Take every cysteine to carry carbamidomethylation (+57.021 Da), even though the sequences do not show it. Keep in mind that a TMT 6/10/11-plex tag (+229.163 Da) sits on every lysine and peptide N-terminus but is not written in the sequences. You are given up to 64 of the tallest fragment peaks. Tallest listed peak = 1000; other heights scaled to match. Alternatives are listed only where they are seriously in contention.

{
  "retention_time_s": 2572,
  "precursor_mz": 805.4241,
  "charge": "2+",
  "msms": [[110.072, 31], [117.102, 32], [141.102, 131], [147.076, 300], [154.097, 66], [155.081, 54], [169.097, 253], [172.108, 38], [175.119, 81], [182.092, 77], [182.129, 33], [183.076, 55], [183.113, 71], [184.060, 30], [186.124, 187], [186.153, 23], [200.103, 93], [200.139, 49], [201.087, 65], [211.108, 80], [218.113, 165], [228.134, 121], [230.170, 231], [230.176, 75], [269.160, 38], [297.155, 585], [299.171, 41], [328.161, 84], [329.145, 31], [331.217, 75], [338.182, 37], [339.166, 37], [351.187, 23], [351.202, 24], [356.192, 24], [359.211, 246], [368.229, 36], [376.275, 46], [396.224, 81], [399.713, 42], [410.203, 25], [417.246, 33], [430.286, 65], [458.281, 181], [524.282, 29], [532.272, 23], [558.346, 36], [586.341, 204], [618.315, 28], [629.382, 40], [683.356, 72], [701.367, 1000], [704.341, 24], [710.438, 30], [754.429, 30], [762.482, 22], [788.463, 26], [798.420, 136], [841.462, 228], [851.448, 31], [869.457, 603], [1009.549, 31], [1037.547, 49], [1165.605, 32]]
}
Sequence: EVQDPAPAQVQAQ
Estimated confidence: very high
Mods: only the fixed ones | Chemical formula: C66[13C]4H113N18[15N]O24 | Calculated mass: 1608.8310 Da | Mass error: +1.6 ppm | Cleavages seen: 10 of 12 | Species: Homo sapiens | Residues the ladder does not order: P7-A8, V10-Q11
Identified fragments:
* 141.102 = PA-CO internal
* 147.076 = y1
* 169.097 = PA internal
* 200.103 = y2-H2O
* 200.139 = VQ-CO internal
* 201.087 = y2-NH3
* 218.113 = y2
* 228.134 = VQ internal
* 230.170 = tag ion
* 297.155 = PAQ internal
* 299.171 = AQV internal
* 328.161 = y3-H2O
* 329.145 = y3-NH3
* 331.217 = a1
* 356.192 = QVQ internal
* 359.211 = b1
* 396.224 = PAQV internal
* 430.286 = a2
* 458.281 = b2
* 524.282 = PAQVQ internal
* 558.346 = a3
* 586.341 = b3
* 683.356 = b4-H2O
* 701.367 = b4
* 798.420 = b5
* 841.462 = a6
* 851.448 = b6-H2O
* 869.457 = b6
* 1009.549 = a8
* 1037.547 = b8
* 1165.605 = b9

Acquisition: The biological material was derived from Homo sapiens. Sample conditions: run type: fraction series; material: cells; fraction: 1. Enzyme used for proteolysis: trypsin. The mass spectrometer used was Q Exactive HF, with HCD as the fragmentation method.